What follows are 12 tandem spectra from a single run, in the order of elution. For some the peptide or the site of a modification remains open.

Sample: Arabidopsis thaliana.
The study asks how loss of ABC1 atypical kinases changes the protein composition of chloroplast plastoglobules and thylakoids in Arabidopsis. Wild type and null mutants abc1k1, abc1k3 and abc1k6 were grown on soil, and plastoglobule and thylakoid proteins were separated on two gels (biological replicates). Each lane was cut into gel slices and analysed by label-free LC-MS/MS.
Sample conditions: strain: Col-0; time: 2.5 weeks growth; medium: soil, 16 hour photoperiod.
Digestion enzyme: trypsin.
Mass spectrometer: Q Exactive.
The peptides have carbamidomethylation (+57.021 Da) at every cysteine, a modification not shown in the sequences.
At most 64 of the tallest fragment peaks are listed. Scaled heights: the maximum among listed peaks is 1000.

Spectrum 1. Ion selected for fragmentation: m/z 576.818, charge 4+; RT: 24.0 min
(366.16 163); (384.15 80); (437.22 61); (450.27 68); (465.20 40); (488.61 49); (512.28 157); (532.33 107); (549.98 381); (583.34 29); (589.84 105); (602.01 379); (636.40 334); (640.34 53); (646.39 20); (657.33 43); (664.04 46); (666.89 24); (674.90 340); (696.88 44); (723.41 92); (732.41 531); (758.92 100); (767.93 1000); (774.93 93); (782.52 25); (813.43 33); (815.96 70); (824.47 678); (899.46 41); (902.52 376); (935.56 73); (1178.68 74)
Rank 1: EGQSVGVIADGIDKNGKPHKVR (99%)
Matched peaks: y5 at 636.40 | y8 at 935.56 | y9²⁺ at 532.33 | y10 at 1178.68 | y10²⁺ at 589.84 | y11²⁺ at 646.39 | y12²⁺ at 674.90 | y12³⁺ at 450.27 | y13²⁺ at 732.41 | y13³⁺ at 488.61 | y14²⁺ at 767.93 | y14³⁺ at 512.28 | y15²⁺ at 824.47 | y15³⁺ at 549.98 | y17²⁺ at 902.52 | y17³⁺ at 602.01 | y19³⁺ at 664.04 | b7 at 657.33 | y13-H2O²⁺ at 723.41 | y14-H2O²⁺ at 758.92 | y15-NH3²⁺ at 815.96 | b4-H2O at 384.15

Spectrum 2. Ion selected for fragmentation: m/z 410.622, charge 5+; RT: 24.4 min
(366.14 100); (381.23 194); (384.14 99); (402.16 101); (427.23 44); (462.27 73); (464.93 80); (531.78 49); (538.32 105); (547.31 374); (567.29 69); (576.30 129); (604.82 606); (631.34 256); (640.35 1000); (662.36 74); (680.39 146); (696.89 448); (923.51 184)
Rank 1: EGQSVGVIADGIDKNGKPHK (90%)
Matched peaks: y3 at 381.23 | y6 at 680.39 | y8 at 923.51 | y10²⁺ at 547.31 | y11²⁺ at 604.82 | y12²⁺ at 640.35 | y12³⁺ at 427.23 | y13²⁺ at 696.89 | y13³⁺ at 464.93 | b4 at 402.16 | y10-H2O²⁺ at 538.32 | y12-H2O²⁺ at 631.34

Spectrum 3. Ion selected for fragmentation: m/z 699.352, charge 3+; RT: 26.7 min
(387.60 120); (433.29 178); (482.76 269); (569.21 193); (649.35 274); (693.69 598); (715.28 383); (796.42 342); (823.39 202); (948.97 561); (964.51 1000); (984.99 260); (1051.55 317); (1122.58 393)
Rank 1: QAGEEAM[Oxidation]KLASPAFSEASKK (90%)
Matched peaks: y6 at 649.35 | y7 at 796.42 | y9 at 964.51 | y9²⁺ at 482.76 | y10 at 1051.55 | y11 at 1122.58 | y18²⁺ at 948.97 | b6-NH3 at 569.21 | b7-H2O at 715.28 | b16-H2O²⁺ at 823.39 | p-NH3³⁺ at 693.69

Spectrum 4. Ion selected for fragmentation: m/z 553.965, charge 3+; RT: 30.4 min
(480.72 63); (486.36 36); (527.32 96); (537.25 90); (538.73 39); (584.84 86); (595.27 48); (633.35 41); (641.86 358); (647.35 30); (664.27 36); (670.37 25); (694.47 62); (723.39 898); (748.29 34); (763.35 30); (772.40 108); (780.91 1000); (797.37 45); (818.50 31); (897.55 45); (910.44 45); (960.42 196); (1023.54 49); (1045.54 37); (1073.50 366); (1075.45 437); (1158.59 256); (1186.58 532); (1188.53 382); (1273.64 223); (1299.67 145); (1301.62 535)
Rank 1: VDYNDRPNAELIIK (99%)
Matched peaks: y4 at 486.36 | y8 at 897.55 | y9²⁺ at 527.32 | y10²⁺ at 584.84 | y11²⁺ at 641.86 | y12²⁺ at 723.39 | y13²⁺ at 780.91 | y11-NH3²⁺ at 633.35 | y13-NH3²⁺ at 772.40

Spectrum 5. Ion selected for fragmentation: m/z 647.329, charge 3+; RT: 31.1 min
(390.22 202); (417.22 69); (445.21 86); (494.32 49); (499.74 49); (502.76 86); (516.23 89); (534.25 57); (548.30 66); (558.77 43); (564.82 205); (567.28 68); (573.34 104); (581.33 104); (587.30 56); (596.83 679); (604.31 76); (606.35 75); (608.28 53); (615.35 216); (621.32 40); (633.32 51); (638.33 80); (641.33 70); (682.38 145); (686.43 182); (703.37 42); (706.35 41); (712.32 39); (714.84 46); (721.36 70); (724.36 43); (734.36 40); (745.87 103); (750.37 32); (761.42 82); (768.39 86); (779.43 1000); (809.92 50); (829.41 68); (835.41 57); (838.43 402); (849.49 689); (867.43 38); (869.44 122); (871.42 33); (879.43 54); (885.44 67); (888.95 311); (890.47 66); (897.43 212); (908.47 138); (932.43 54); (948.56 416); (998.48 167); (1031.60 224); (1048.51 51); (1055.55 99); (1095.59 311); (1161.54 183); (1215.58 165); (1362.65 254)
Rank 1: YTGKKFCFEPTSFTVK (99%)
Matched peaks: y5 at 581.33 | y6 at 682.38 | y7 at 779.43 | y7²⁺ at 390.22 | y8 at 908.47 | y9 at 1055.55 | y10 at 1215.58 | y11 at 1362.65 | y12²⁺ at 745.87 | y13²⁺ at 809.92 | y14²⁺ at 838.43 | y15²⁺ at 888.95 | b7 at 885.44 | b9 at 1161.54 | b15²⁺ at 897.43 | y7-H2O at 761.42 | y8-H2O at 890.47 | y14-H2O²⁺ at 829.41 | b7-H2O at 867.43 | b12-H2O²⁺ at 714.84 | p-H2O³⁺ at 641.33

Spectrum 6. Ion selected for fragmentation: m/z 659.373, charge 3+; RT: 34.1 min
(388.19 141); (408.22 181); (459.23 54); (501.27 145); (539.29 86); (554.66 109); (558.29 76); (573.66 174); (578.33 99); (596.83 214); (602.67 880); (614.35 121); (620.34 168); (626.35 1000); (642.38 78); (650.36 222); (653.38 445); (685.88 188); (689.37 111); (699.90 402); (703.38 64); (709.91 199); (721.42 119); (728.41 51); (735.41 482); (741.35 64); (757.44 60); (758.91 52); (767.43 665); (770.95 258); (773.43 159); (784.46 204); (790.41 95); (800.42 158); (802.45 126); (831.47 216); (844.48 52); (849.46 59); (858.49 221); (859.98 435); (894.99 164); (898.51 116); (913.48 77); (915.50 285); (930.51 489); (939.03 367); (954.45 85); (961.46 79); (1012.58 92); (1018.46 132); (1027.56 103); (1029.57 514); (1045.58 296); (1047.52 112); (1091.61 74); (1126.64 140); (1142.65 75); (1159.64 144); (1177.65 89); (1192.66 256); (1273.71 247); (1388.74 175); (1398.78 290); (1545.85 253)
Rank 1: VASGKDLLFVRPDAVFNK (99%)
Matched peaks: y3 at 408.22 | y5 at 578.33 | y7 at 790.41 | y9 at 1045.58 | y10 at 1192.66 | y10²⁺ at 596.83 | y11²⁺ at 653.38 | y12²⁺ at 709.91 | y13²⁺ at 767.43 | y14²⁺ at 831.47 | y15²⁺ at 859.98 | y15³⁺ at 573.66 | y16³⁺ at 602.67 | y17²⁺ at 939.03 | y17³⁺ at 626.35 | b6 at 558.29 | b8 at 784.46 | b12²⁺ at 642.38 | b13 at 1398.78 | b13²⁺ at 699.90 | b14²⁺ at 735.41 | b16²⁺ at 858.49 | b17²⁺ at 915.50 | y9-H2O at 1027.56 | y13-NH3²⁺ at 758.91 | y16-NH3²⁺ at 894.99 | y17-NH3²⁺ at 930.51 | b10-H2O at 1012.58 | b16-H2O²⁺ at 849.46

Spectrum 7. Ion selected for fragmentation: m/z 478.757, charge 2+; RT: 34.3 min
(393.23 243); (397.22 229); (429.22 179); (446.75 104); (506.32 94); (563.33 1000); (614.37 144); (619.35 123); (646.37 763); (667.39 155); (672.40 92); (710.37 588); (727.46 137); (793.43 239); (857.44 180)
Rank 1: VFM[Oxidation]GLFAR (99%)
Matched peaks: y3 at 393.23 | y4 at 506.32 | y5 at 563.33 | y6 at 710.37 | y7 at 857.44 | y7²⁺ at 429.22 | y6-CH4SO at 646.37 | y7-CH4SO²⁺ at 397.22

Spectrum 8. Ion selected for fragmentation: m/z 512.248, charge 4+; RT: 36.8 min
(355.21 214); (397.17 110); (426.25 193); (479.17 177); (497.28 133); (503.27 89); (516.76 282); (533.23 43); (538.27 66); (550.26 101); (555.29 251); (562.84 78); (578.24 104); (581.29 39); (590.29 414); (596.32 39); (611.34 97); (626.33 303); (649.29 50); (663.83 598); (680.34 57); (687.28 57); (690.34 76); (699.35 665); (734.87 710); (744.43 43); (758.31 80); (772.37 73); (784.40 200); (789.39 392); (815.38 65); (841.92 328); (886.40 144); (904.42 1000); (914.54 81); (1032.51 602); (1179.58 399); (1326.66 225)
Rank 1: YAEDVAAFFKDYAEAHAK (99%)
Matched peaks: y3 at 355.21 | y4 at 426.25 | y5 at 555.29 | y6 at 626.33 | y7 at 789.39 | y8 at 904.42 | y9 at 1032.51 | y9²⁺ at 516.76 | y10 at 1179.58 | y10²⁺ at 590.29 | y11 at 1326.66 | y11²⁺ at 663.83 | y12²⁺ at 699.35 | y13²⁺ at 734.87 | y14²⁺ at 784.40 | y15²⁺ at 841.92 | b4 at 479.17 | b5 at 578.24 | b6 at 649.29 | y5-NH3 at 538.27 | y7-NH3 at 772.37 | y8-H2O at 886.40 | y10-H2O²⁺ at 581.29 | y12-H2O²⁺ at 690.34

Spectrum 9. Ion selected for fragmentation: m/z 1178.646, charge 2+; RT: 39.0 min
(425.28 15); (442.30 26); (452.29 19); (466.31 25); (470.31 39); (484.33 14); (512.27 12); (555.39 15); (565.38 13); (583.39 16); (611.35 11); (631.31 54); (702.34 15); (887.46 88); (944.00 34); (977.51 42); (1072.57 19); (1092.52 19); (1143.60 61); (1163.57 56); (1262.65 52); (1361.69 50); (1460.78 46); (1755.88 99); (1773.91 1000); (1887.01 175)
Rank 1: GVSLLLPTDVVVADKFAPDANSK (90%)
Matched peaks: y6 at 631.31 | y7 at 702.34 | y9 at 977.51 | y10 at 1092.52 | y11 at 1163.57 | y12 at 1262.65 | y13 at 1361.69 | y14 at 1460.78 | y17 at 1773.91 | y17²⁺ at 887.46 | y18 at 1887.01 | y18²⁺ at 944.00 | b6 at 583.39 | y17-H2O at 1755.88 | b5-H2O at 452.29 | b6-H2O at 565.38 | internal LLPT at 425.28 | internal PTDVV at 512.27 | internal PTDVVV at 611.35

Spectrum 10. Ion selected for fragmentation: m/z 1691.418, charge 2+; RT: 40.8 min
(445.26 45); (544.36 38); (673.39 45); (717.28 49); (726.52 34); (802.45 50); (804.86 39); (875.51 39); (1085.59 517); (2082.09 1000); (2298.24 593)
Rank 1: VQIKFEQGVIGTPQLTDSIEIPESVEVLGQK (60%)
Matched peaks: y6 at 673.39 | y10 at 1085.59 | y19 at 2082.09

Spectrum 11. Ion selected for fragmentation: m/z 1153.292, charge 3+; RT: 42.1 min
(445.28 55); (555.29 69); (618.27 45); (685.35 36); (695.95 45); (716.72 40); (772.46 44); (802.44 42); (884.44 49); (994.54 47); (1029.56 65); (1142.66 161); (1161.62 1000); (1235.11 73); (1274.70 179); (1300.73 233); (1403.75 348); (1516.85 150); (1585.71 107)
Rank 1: VQIKFEQGVIGTPQLTDSIEIPEYVEVLGQK (90%)
Matched peaks: y4 at 445.28 | y7 at 772.46 | y10 at 1161.62 | y11 at 1274.70 | y12 at 1403.75 | y13 at 1516.85 | y14²⁺ at 802.44 | b9 at 1029.56 | b10 at 1142.66 | b12 at 1300.73

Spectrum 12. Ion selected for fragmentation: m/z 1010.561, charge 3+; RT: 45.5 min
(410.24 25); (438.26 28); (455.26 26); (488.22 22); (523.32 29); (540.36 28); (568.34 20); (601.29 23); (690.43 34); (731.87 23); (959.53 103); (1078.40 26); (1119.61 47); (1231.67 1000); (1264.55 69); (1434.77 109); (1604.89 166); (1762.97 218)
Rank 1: LIGQGVPQDFLVSAAVAEFKGPDIFGVVR (60%)
Matched peaks: y6 at 690.43 | y9 at 959.53 | y13 at 1434.77 | y15 at 1604.89 | y17 at 1762.97 | y23²⁺ at 1231.67 | b6 at 568.34